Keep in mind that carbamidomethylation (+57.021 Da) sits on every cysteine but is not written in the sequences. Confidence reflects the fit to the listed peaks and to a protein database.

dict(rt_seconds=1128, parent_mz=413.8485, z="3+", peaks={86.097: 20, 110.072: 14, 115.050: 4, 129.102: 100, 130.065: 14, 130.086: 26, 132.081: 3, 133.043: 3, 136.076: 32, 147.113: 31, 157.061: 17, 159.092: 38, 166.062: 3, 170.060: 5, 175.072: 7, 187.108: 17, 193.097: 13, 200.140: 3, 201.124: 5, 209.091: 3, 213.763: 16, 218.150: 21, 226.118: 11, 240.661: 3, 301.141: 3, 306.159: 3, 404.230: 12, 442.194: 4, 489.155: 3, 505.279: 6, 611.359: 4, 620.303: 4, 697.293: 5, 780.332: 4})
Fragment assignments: 147.113 [y1] | 218.150 [y2] | 404.230 [y3] | 505.279 [y4] | 620.303 [y5] | 780.332 [y6] | 129.102 [y1-H2O] | 130.086 [y1-NH3] | 200.140 [y2-H2O] | 201.124 [y2-NH3] | 442.194 [b4-H2O] | 175.072 [a2] | 133.043 [C(cam) immonium] | 159.092 [W immonium]
Match: SDKECDTWAK 99%
Share of listed intensity explained: 58%; Bond coverage: 6 of 9; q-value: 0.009; Measured neutral mass: 1238.524 Da

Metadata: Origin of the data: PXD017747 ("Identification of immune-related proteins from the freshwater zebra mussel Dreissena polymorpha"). The sample was obtained from Dreissena polymorpha. enzyme=trypsin. Spectra from Q Exactive HF.